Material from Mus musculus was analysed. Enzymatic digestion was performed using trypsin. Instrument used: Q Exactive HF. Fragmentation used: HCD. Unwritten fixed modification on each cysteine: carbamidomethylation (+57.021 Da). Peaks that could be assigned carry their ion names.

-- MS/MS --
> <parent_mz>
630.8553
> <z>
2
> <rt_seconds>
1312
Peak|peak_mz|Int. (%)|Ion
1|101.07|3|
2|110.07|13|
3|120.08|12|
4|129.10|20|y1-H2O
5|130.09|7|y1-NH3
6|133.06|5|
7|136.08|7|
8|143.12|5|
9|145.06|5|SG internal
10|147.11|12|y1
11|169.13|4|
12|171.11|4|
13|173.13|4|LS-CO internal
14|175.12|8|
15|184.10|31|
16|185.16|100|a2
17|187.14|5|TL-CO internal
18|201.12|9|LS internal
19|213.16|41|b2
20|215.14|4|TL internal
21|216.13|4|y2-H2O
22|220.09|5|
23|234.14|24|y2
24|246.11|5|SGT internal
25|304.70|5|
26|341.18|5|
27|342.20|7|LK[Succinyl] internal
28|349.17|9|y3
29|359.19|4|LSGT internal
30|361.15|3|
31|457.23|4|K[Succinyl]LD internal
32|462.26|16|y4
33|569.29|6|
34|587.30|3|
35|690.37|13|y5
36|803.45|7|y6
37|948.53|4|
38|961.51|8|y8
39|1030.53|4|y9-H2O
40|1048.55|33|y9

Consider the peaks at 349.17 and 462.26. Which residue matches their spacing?
That is a gap of 113.09, so it matches leucine or isoleucine (L/I) (residue mass 113.08).

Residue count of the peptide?
Residues: 11.

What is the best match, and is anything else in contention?
VLSGTLK[Succinyl]LDSK (confidence 99%)

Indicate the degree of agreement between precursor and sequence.
Since the calculated m/z is 630.8559, the error works out to -1.0 ppm.

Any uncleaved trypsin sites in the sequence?
None present.

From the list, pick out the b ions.
b2.

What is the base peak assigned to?
That peak, m/z 185.16, is a2: the first 2 residues (VL), charge 1+, minus CO.